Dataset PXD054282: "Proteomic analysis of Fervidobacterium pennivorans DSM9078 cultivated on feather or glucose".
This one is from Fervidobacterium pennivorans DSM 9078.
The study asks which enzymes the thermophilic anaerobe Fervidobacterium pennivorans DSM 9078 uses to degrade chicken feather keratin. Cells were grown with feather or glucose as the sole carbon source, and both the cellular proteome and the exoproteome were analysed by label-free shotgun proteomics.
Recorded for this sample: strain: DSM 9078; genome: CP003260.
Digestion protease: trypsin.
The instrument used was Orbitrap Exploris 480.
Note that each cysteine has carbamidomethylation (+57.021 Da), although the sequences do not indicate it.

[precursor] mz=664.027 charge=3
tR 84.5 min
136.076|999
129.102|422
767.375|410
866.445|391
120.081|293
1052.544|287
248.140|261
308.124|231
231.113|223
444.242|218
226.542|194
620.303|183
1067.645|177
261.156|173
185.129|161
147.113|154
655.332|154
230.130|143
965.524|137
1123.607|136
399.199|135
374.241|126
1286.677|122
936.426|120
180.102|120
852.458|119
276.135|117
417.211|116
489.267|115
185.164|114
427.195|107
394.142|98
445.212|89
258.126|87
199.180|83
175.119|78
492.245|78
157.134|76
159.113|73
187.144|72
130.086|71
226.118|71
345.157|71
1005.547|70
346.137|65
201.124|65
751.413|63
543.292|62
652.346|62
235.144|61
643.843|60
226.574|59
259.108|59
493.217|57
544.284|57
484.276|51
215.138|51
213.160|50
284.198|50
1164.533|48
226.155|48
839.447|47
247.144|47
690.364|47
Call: SGYLALVYGTLTVAHPKAE 99%
Modified residues: none; Formula: C92H144N22O27; Share of listed intensity explained: 24%; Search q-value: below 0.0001; Protein match: Methyl-accepting chemotaxis protein (Ferpe_0367, H9UAG4); Position in protein: 195-213; Protein's organism: Fervidobacterium pennivorans; Order not fixed by the main ion series: S1-Y3, L4-A5, L6-V7, G9-L11, A14-H15, P16-E19
Assignments:
444.242 → y4
652.346 → y6
751.413 → y7
852.458 → y8
1123.607 → y11
1286.677 → y12
643.843 → y12++
308.124 → b3
492.245 → b5
284.198 → internal ALV
136.076 → imm Y